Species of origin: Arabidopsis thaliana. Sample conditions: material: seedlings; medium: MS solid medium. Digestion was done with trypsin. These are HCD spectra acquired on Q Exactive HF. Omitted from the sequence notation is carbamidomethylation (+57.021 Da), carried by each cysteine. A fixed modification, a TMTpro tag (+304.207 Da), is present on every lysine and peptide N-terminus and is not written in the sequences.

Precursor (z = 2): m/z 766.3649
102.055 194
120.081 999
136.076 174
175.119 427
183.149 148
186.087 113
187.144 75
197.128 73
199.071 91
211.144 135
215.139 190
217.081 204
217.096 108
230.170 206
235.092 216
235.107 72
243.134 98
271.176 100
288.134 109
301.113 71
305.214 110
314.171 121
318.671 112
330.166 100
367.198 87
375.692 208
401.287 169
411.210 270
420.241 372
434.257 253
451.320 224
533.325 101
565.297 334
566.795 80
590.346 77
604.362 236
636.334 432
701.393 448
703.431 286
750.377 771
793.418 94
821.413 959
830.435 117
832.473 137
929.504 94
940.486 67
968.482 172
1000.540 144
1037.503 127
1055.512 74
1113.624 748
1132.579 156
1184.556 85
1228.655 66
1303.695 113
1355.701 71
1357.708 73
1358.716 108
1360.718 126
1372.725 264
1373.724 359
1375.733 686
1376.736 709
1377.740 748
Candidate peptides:
#1 EMANAFSELTD 99%
PTMs: only the fixed ones
Formula: C59[13C]7H103N13[15N]2O24S
Error: -2.9 ppm
Matched intensity: 35%
Observed mass: 1530.715 Da
Cleavage: one end was not made by the enzyme
Matched peaks: 102.055 immonium E, 120.081 immonium F, 217.081 y2-H2O, 235.092 y2, 305.214 tag ion, 330.166 y3-H2O, 434.257 b1, 565.297 b2, 636.334 b3, 750.377 b4, 793.418 a5, 821.413 b5, 940.486 a6, 968.482 b6, 1037.503 b7-H2O, 1055.512 b7, 1184.556 b8